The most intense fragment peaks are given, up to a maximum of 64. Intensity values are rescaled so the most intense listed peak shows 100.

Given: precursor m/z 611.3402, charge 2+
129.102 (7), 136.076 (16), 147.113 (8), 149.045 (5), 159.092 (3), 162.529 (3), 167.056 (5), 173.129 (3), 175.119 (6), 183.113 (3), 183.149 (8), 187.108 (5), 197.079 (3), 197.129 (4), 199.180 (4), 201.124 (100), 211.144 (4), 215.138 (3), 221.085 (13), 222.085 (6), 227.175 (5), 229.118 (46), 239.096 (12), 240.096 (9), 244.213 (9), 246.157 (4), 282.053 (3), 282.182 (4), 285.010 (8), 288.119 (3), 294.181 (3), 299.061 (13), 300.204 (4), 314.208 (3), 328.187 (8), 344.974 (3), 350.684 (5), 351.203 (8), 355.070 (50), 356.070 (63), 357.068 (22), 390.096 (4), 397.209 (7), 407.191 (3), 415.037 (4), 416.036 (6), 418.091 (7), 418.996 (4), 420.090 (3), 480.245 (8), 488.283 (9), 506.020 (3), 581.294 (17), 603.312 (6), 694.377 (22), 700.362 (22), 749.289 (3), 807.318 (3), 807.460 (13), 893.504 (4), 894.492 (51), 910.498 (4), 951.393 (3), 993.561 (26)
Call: DIVSIITEGFK
Certainty: 99%
PTMs: none | Calculated mass: 1220.6653 Da | Organism: Entamoeba histolytica | Observed mass: 1220.666 Da | Residues the ladder does not order: D1-I2
Peak assignments: [(129.102, "y1-H2O"), (147.113, "y1"), (187.108, "VS internal"), (197.129, "IT-H2O internal"), (199.180, "II-CO internal"), (201.124, "a2"), (215.138, "IT internal"), (227.175, "II internal"), (229.118, "b2"), (288.119, "TEG internal"), (294.181, "y2"), (314.208, "SII internal"), (328.187, "b3"), (351.203, "y3"), (397.209, "b4-H2O"), (480.245, "y4"), (488.283, "y9-H2O^2+"), (581.294, "y5"), (694.377, "y6"), (807.460, "y7"), (894.492, "y8"), (993.561, "y9")]

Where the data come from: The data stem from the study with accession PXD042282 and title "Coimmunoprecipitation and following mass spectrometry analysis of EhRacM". This sample is of Entamoeba histolytica HM-1:IMSS origin. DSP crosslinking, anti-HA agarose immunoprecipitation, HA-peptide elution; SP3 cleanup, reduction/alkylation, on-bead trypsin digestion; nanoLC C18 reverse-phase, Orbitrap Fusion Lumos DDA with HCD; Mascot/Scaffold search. Sample conditions: strain: HM-1:IMSS; material: trophozoites; genotype: HA-EhRacM overexpression; treatment: DSP crosslinking; medium: BIS medium; extract: anti-HA co-immunoprecipitation eluate. The enzyme used for digestion was trypsin. Acquired on Orbitrap Fusion Lumos.